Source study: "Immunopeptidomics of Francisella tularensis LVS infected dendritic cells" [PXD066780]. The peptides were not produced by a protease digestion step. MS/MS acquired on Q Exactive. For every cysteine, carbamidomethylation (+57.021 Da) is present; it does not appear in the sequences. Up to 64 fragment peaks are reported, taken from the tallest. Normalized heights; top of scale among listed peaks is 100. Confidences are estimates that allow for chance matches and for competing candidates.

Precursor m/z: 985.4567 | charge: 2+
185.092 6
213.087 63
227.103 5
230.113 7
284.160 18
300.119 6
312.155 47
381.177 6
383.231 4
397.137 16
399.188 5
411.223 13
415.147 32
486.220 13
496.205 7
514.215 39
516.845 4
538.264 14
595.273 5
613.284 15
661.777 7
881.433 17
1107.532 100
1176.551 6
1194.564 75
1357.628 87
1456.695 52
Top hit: DSPDVVYSPETIEARYE
ID confidence: 98%
Modified residues: none
Share of listed intensity explained: 93%
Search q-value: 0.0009
Source protein: Inositol-3-phosphate synthase 1 (Isyna1, Q9JHU9)
Organism: Mus musculus
Precursor neutral mass: 1968.899 Da
Annotation: 1107.532: y9, 1357.628: y11, 1194.564: y10, 213.087: internal PD, 1456.695: y12, 312.155: internal PDV, 514.215: b5, 415.147: b4, 881.433: y7, 397.137: b4-H2O, 613.284: b6, 538.264: y4, 486.220: a5, 411.223: internal PDVV, 496.205: b5-H2O, 300.119: b3, 185.092: internal SP, 1176.551: y10-H2O, 399.188: internal SPDV, 595.273: b6-H2O, 227.103: internal PE